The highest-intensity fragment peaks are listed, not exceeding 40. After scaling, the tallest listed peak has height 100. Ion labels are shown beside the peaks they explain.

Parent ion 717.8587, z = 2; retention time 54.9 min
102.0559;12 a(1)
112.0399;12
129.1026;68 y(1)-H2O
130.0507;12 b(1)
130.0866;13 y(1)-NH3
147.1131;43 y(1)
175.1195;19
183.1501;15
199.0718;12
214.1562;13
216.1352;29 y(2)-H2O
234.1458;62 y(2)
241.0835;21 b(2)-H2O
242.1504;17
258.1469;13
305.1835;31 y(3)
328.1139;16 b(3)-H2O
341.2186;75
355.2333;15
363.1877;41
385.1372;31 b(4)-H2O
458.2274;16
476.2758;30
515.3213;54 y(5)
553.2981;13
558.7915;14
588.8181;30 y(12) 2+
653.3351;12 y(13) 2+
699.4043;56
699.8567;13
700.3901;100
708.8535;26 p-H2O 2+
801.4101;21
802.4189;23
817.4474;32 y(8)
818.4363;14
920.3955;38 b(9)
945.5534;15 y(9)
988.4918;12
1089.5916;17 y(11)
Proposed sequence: [Acetyl]-SESGSKSSQPLASK
Probability correct: 99%
Mods: acetylation on the N-terminus | Share of listed intensity explained: 51% | Backbone bonds with an ion: 9 of 13 | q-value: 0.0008 | Observed mass: 1433.703 Da | Stretches of unproven order: G4-S5, S7-Q9, P10-L11

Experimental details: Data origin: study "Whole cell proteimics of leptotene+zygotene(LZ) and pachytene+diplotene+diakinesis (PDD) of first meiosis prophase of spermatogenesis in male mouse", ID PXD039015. This sample is of Mus musculus origin. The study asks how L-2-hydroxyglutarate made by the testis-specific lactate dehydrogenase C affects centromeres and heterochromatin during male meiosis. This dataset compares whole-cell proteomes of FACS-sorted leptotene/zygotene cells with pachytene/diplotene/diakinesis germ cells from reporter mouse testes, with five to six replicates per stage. Protease for the digest: trypsin. Note that the data were acquired on Q Exactive Plus with HCD fragmentation.